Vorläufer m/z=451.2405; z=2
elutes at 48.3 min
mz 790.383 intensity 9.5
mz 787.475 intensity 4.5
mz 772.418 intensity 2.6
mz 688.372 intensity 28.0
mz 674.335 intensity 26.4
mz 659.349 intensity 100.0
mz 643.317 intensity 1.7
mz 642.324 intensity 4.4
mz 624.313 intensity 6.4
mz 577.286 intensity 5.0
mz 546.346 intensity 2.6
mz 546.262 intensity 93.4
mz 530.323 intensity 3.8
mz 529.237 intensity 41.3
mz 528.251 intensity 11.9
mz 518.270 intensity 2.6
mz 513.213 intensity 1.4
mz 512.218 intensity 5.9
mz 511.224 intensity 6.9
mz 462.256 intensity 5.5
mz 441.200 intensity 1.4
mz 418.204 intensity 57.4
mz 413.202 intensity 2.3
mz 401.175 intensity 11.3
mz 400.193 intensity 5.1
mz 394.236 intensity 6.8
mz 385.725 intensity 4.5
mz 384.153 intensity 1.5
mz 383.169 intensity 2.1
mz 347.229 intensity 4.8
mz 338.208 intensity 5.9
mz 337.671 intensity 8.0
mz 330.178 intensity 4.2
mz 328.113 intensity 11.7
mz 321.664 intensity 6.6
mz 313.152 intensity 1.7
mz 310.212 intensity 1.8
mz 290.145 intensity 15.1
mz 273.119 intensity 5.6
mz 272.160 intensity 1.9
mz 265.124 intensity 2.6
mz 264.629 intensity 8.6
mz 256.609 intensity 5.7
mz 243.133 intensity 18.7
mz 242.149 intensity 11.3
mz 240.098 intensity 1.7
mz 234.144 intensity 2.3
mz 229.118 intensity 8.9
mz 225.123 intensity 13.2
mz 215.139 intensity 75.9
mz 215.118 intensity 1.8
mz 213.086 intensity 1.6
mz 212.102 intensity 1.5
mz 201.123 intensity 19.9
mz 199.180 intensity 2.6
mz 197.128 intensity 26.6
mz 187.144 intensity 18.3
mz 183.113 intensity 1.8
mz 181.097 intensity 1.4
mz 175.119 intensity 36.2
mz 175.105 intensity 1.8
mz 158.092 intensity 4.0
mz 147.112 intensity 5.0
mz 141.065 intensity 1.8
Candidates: {"ELLQQDR": 0.99}
PTMs: none
Formula: C37H64N12O14
Calculated mass: 900.4665 Da
Matched intensity: 67%
Protein: Chaperone protein HtpG (htpG, P61184)
Measured neutral mass: 900.466 Da
Order taken from the database: E1-L2
What each peak is: {"y1": 175.119, "y2": 290.145, "y3": 418.204, "y4": 546.262, "y5": 659.349, "y5^2": 330.178, "b2": 243.133, "y1-NH3": 158.092, "y2-NH3": 273.119, "y3-H2O": 400.193, "y3-NH3": 401.175, "y4-H2O": 528.251, "y4-NH3": 529.237, "y4-H2O^2": 264.629, "y4-NH3^2": 265.124, "y5-NH3": 642.324, "y5-NH3^2": 321.664, "b2-H2O": 225.123, "b3-H2O": 338.208, "a2": 215.139, "LQ internal": 242.149}
Further peaks fit a co-eluting peptide: VEPDDLSK [z=2] - y1 147.112, b2 229.118, y2 234.144, y3 347.229, b4 441.200, y4 462.256, y5 577.286, y6 674.335

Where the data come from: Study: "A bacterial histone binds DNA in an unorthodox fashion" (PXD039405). Conditions of this sample: organism: Bdellovibrio bacteriovorus; material: cells; extract: whole cell extract; method: Q Exactive, HCD, 120 min gradient. Enzymatic digestion was performed using trypsin. The technique used to fragment the peptides was HCD.